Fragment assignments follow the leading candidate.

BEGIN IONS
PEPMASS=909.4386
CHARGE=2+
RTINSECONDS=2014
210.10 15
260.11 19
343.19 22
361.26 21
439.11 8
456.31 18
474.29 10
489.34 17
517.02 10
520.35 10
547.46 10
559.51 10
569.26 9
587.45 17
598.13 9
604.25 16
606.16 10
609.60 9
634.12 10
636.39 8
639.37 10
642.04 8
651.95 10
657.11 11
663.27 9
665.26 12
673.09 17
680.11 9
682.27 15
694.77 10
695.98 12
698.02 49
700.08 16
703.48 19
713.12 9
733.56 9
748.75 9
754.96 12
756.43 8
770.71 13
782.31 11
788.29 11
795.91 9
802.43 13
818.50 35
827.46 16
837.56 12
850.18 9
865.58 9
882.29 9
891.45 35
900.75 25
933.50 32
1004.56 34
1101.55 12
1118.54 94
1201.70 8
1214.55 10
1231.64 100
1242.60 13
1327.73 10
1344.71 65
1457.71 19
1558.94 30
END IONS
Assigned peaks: 489.34: y4; 604.25: y5; 703.48: y6; 818.50: y7; 933.50: y8; 1004.56: y9; 1118.54: y10; 1231.64: y11; 1344.71: y12; 673.09: y12++; 1457.71: y13; 1558.94: y14; 260.11: b2; 361.26: b3; 474.29: b4; 587.45: b5; 1101.55: y10-NH3; 1327.73: y12-NH3; 343.19: b3-H2O; 456.31: b4-H2O; 559.51: a5; 900.75: precursor-H2O++
Match: MQTLLLNADDVDENAR
Probability correct: 99%
Runners-up: nothing close
Mods: none
Elemental formula: C74H124N22O29S
Calculated monoisotopic mass: 1816.8625 Da
Error: +0.1 ppm
Bonds covered: 11 of 15
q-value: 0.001
Measured neutral mass: 1816.863 Da

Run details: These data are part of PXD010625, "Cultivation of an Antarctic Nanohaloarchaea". Experimental condition: run type: fraction series; organism: Candidatus Nanohaloarchaeum antarcticus with Halorubrum lacusprofundi (enrichment co-culture); material: cells (whole cell protein extract); extract: SDS-PAGE gel slice, in-gel trypsin digest; fraction: gel slice above 315 kDa. The protein sample was treated with trypsin for digestion. The experiment used Orbitrap Fusion Lumos as its mass spectrometer. The fragment scans are low resolution (about ±0.5 m/z).